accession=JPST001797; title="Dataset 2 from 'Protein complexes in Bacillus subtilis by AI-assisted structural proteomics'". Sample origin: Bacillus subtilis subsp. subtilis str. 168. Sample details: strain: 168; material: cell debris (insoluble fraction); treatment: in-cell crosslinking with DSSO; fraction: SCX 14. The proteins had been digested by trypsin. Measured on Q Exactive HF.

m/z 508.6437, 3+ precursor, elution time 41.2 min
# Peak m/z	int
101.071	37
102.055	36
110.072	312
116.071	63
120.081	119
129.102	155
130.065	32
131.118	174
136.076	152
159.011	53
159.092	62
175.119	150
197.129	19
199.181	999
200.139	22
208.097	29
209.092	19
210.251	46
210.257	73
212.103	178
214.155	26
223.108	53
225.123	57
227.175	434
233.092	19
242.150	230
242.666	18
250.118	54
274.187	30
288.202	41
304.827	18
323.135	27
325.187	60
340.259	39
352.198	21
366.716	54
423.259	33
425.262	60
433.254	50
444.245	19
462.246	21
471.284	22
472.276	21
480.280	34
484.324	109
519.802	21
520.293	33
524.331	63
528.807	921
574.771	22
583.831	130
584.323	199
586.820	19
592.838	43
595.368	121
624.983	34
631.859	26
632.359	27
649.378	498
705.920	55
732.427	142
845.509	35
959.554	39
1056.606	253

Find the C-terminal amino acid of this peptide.
Arginine, symbol R.

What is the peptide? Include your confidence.
LILQPNIHAVHIR
Certainty: 0.99
Not ruled out: n/a

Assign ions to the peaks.
- Imm-Q, 101.071
- Imm-H, 110.072
- y1, 175.119
- a2, 199.181
- internal-PN, 212.103
- internal-LQ-28, 214.155
- b2, 227.175
- internal-LQ, 242.150
- y2, 288.202
- internal-PNI, 325.187
- b3, 340.259
- y6^2, 366.716
- y7^2, 423.259
- y3, 425.262
- y11^3, 433.254
- internal-PNIH, 462.246
- y8^2, 480.280
- y9-17^2, 520.293
- y4, 524.331
- y9^2, 528.807
- y10-17^2, 584.323
- y10^2, 592.838
- y5, 595.368
- y11^2, 649.378
- y12^2, 705.920
- y6, 732.427
- y7, 845.509
- y8, 959.554
- y9, 1056.606